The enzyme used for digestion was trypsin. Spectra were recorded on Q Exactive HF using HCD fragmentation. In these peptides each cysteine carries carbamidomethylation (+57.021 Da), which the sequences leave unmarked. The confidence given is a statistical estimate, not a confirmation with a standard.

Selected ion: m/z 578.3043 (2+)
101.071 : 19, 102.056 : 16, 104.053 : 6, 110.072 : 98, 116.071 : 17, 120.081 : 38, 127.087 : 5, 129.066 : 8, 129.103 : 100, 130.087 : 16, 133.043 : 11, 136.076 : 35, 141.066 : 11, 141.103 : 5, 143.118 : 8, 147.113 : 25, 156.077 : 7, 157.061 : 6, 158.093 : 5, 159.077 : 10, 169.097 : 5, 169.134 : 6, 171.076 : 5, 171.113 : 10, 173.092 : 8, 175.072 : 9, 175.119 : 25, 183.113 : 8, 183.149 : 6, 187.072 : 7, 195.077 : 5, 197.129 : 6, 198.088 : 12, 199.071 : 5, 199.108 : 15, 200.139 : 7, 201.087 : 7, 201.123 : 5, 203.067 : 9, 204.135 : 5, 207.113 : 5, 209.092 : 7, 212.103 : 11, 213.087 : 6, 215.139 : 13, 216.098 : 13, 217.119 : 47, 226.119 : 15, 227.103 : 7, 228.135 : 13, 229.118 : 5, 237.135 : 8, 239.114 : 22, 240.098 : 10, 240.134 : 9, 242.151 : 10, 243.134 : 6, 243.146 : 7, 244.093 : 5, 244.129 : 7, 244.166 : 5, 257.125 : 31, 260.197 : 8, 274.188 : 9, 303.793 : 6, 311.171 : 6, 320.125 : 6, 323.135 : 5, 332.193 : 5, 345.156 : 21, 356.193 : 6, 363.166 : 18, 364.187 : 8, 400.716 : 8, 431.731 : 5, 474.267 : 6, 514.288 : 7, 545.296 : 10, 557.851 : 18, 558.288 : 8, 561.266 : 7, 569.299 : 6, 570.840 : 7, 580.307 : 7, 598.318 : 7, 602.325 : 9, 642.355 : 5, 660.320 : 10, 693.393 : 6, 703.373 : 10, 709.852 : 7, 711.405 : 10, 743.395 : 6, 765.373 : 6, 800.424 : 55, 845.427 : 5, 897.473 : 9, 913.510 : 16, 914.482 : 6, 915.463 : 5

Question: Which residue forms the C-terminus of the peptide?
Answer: Arginine, R.

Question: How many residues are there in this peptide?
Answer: 11 residues in total.

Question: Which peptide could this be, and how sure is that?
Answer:
* AGLNPTQAEVR, 0.90

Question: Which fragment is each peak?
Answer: {"175.119": "y1", "274.188": "y2", "474.267": "y4", "602.325": "y5", "703.373": "y6", "800.424": "y7", "400.716": "y7²⁺", "914.482": "y8", "514.288": "y9²⁺", "129.066": "b2", "242.151": "b3", "356.193": "b4", "158.093": "y1-NH3", "101.071": "a2", "569.299": "prec-H2O²⁺", "102.056": "Imm-E"}

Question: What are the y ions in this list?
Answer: y1, y2, y4, y5, y6, y7, y8 and y9.